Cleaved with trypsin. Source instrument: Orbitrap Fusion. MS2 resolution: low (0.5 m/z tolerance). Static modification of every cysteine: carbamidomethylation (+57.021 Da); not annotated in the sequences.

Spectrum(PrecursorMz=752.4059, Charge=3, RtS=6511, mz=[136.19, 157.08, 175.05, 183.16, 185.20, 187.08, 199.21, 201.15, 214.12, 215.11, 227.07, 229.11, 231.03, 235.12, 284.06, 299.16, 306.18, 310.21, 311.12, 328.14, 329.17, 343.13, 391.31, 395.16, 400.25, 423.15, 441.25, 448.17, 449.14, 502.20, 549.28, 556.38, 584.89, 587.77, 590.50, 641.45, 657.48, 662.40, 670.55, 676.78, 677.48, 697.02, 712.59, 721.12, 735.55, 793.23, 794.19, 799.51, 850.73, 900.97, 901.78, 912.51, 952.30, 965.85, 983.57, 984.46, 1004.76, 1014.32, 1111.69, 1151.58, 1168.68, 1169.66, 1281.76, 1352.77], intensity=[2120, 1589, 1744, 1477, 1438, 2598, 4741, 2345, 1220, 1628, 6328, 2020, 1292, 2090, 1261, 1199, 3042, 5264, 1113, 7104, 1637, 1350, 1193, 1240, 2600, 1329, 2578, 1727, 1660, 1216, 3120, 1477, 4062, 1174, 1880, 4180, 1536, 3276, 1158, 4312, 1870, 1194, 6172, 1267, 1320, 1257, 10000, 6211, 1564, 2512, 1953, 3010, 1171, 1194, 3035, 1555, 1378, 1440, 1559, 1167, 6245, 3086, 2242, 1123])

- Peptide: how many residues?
  Length: 21 residues.

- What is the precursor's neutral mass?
  Computed: 2254.196 Da. Method: (m/z − 1.00728) × 3.

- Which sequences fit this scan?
  LDPETIYAAIGQALHLTTATR
Assignment confidence: 0.99
Other possibilities: -

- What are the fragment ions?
  175.05 is y1 +R | 448.17 is y4 +TAT | 549.28 is y5 +T | 662.40 is y6 +L | 799.51 is y7 +H | 400.25 is y7²⁺ | 912.51 is y8 +L | 983.57 is y9 +A | 1111.69 is y10 +Q | 1168.68 is y11 +G | 584.89 is y11²⁺ | 1281.76 is y12 +I | 641.45 is y12²⁺ | 1352.77 is y13 +A | 712.59 is y14²⁺ +A | 794.19 is y15²⁺ +Y | 850.73 is y16²⁺ +I | 900.97 is y17²⁺ +T | 965.85 is y18²⁺ +E | 1014.32 is y19²⁺ +P | 229.11 is b2 +LD | 157.08 is y1-H2O | 201.15 is a2 | 556.38 is y10²⁺ or b5 | 676.78 is y13²⁺ or y19³⁺ | 136.19 is imm Y | 984.46 is y9 M+1 | 1169.66 is y11 M+1

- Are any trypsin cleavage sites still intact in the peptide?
  No missed sites.

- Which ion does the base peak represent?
  Ion y15²⁺ is the peak at m/z 794.19: the last 15 residues (YAAIGQALHLTTATR), charge 2+.

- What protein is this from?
  2-methylcitrate dehydratase (MSMEG_6645, A0R6R6), residues 187 to 207.